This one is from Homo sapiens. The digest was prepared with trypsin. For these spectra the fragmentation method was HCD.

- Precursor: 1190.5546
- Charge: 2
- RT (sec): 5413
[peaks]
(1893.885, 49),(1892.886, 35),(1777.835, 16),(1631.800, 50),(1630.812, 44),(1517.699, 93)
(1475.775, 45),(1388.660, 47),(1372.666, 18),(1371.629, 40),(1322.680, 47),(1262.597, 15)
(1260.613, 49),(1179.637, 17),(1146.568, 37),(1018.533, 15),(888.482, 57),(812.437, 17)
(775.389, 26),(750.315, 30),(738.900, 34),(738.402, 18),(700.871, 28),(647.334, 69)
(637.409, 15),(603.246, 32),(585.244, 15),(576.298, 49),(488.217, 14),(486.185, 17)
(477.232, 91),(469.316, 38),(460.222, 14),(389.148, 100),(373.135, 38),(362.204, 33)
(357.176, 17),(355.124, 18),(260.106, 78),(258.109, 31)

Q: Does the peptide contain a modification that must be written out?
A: No reportable modification.

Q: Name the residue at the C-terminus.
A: The residue is lysine (K).

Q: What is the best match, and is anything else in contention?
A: MQEVDFLEQNEELQAVDSQK (confidence 0.99)

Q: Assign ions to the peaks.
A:
389.148 → b3
1517.699 → y13
477.232 → y4
260.106 → b2
647.334 → y6
888.482 → y8
1893.885 → y16 isotope
576.298 → y5
1260.613 → y11
1388.660 → y12
1630.812 → y14
1371.629 → y12-NH3
373.135 → internal NEE
1146.568 → y10
1892.886 → y16
362.204 → y3
603.246 → b5
258.109 → internal QE
750.315 → b6
775.389 → y7
355.124 → internal NEE-H2O
357.176 → internal QEV
1777.835 → y15
585.244 → b5-H2O
488.217 → b4
460.222 → a4

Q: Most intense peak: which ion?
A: The peak at m/z 389.148 is the ion b3, which here means the first 3 residues (MQE), charge 1+.